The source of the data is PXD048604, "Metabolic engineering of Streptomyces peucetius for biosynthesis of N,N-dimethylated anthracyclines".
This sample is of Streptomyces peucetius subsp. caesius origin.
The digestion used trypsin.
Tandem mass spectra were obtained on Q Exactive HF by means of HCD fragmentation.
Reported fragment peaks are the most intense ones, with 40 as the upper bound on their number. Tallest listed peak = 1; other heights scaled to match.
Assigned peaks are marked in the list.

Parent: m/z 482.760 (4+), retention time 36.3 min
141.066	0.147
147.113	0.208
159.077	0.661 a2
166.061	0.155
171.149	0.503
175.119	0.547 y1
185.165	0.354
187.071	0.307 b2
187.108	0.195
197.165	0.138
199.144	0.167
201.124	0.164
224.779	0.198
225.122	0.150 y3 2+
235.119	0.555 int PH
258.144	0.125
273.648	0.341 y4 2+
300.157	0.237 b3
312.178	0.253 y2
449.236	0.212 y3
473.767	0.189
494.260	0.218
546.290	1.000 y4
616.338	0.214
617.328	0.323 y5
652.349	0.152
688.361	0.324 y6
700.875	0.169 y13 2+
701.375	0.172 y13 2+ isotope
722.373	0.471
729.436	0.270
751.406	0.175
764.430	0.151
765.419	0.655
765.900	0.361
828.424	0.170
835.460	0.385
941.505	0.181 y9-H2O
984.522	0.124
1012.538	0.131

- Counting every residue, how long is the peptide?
  It contains 18 residues.

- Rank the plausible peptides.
  #1 DAIVEGLRDGTLAAPHHR | high

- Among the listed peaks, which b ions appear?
  b2 and b3.

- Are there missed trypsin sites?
  Missed after R8; count 1.

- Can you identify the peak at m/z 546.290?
  The peak at m/z 546.290 is assigned to y4, which represents the last 4 residues (PHHR), charge 1+.

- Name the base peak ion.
  It is y4 at m/z 546.290: the last 4 residues (PHHR), charge 1+.